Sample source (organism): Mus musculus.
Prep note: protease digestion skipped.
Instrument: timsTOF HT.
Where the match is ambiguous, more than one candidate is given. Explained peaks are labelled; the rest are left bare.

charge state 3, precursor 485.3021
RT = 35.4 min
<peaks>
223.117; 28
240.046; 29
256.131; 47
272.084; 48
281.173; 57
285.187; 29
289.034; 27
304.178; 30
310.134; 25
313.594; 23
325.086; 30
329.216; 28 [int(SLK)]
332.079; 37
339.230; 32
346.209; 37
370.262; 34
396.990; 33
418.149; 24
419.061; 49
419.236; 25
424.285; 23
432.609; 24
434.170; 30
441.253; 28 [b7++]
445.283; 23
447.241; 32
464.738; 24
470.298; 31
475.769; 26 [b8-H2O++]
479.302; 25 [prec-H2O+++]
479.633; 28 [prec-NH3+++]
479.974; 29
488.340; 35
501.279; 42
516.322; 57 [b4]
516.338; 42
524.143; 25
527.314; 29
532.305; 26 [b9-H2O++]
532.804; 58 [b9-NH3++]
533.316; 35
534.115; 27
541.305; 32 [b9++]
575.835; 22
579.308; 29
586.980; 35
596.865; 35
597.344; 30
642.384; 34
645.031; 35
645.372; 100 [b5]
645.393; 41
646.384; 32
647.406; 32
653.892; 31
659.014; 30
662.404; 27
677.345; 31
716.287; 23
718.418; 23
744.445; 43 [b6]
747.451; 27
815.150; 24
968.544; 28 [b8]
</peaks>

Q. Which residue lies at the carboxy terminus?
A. It is leucine or isoleucine (L/I).

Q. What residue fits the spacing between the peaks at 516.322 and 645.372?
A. The separation is 129.050, consistent with glutamate (E) at residue mass 129.043.

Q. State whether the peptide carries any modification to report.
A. Modifications to report: none.

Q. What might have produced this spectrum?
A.
1. RVLFEVHSLKLL	98%